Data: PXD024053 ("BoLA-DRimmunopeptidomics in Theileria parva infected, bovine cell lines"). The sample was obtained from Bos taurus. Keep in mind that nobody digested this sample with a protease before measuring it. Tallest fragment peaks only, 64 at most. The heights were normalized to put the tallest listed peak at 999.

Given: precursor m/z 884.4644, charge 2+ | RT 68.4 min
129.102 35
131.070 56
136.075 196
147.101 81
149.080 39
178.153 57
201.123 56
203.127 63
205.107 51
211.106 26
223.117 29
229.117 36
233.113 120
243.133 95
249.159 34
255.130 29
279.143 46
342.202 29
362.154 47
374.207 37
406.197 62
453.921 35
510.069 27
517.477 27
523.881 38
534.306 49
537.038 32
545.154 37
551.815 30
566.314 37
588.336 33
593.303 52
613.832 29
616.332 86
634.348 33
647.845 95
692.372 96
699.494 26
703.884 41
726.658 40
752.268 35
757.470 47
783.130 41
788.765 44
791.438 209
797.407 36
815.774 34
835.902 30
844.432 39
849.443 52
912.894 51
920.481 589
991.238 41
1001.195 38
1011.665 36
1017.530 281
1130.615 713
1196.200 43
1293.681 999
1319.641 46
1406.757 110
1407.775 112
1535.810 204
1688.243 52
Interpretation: LINHDVVEPLYIEVD - 0.99
PTMs: none
Formula: C81H126N18O26
Monoisotopic mass: 1766.9091 Da
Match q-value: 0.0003
Protein: UDP-glucuronic acid decarboxylase 1 (UXS1, A0AAA9T394)
Residues: 140-154
Residues whose order the peaks leave open: L1-D5, V14-D15
Peaks accounted for:
129.102 35 unknown
131.070 56 unknown
136.075 196 imm. Y
147.101 81 unknown
149.080 39 unknown
178.153 57 unknown
201.123 56 int(VE-CO)
203.127 63 unknown
205.107 51 unknown
211.106 26 int(VE-H2O)
223.117 29 unknown
229.117 36 int(VE)
233.113 120 y(2)
243.133 95 int(IE)
249.159 34 unknown
255.130 29 unknown
279.143 46 unknown
342.202 29 int(IEV)
362.154 47 y(3)
374.207 37 int(PLY)
406.197 62 int(YIE)
453.921 35 unknown
510.069 27 unknown
517.477 27 unknown
523.881 38 unknown
534.306 49 unknown
537.038 32 unknown
545.154 37 unknown
551.815 30 unknown
566.314 37 unknown
588.336 33 unknown
593.303 52 b(5)
613.832 29 unknown
616.332 86 int(PLYIE)
634.348 33 unknown
647.845 95 unknown
692.372 96 b(6)
699.494 26 unknown
703.884 41 b(12) 2+
726.658 40 unknown
752.268 35 unknown
757.470 47 unknown
783.130 41 unknown
788.765 44 unknown
791.438 209 b(7)
797.407 36 unknown
815.774 34 unknown
835.902 30 unknown
844.432 39 unknown
849.443 52 unknown
912.894 51 unknown
920.481 589 b(8)
991.238 41 unknown
1001.195 38 unknown
1011.665 36 unknown
1017.530 281 b(9)
1130.615 713 b(10)
1196.200 43 unknown
1293.681 999 b(11)
1319.641 46 unknown
1406.757 110 b(12)
1407.775 112 unknown
1535.810 204 b(13)
1688.243 52 unknown